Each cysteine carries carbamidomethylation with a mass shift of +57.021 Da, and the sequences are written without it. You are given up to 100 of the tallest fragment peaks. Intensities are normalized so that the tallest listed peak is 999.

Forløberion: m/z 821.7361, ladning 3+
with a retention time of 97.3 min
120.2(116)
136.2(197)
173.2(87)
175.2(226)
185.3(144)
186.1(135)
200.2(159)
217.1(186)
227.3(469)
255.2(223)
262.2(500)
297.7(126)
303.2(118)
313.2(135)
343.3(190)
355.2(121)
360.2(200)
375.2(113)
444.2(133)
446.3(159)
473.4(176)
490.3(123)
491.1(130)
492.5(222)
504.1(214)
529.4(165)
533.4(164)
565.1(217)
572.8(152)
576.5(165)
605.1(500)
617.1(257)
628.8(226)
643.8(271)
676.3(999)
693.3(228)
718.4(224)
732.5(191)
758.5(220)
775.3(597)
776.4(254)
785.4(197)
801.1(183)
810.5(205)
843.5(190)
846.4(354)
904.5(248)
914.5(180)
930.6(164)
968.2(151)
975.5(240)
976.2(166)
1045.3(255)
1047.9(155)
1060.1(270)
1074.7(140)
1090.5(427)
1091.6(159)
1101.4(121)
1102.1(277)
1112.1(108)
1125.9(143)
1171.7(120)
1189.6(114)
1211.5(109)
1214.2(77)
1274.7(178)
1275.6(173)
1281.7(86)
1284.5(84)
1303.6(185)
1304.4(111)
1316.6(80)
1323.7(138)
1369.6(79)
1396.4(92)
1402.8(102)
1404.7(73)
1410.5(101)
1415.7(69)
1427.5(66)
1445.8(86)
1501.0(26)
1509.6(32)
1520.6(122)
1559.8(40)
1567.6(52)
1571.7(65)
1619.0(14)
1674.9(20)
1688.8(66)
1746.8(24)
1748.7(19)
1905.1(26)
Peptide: FNIDNITDKVNVDEAVANMGQR [confident, 99%]
Molecular formula: C103H167N31O37S
Explained intensity: 41%
Backbone bonds with an ion: 17 of 21
Source protein: Si:ch211-286o17.1 (si:ch211-286o17.1, A0A0R4IT40)
Position in protein: 172-193
Measured neutral mass: 2462.186 Da
Stretches of unproven order: F1-N2, N5-I6, T7-K9
Annotation: 175.2 -> y1+ | 262.2 -> b2+ | 303.2 -> y2+ | 343.3 -> y3-NH3+ | 360.2 -> y3+ | 375.2 -> b3+ | 490.3 -> b4+ | 491.1 -> y4+ | 605.1 -> y5+ | 628.8 -> b11-H2O++ | 676.3 -> y6+ | 775.3 -> y7+ | 776.4 -> y7+ iso1 | 846.4 -> y8+ | 975.5 -> y9+ | 1045.3 -> y19++ | 1090.5 -> y10+ | 1091.6 -> y10+ iso1 | 1101.4 -> y20++ | 1189.6 -> y11+ | 1274.7 -> b11+ | 1275.6 -> b11+ iso1 | 1303.6 -> y12+ | 1304.4 -> y12+ iso1 | 1402.8 -> y13+ | 1688.8 -> b15+ | 1746.8 -> y16+

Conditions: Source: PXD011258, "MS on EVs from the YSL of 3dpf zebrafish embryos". Organism of origin: Danio rerio. The sample: material: extracellular vesicles. The digesting enzyme was trypsin. Instrument used: LTQ Orbitrap. Fragmentation used: HCD. Low-resolution MS/MS; allow 0.5 m/z on fragment masses.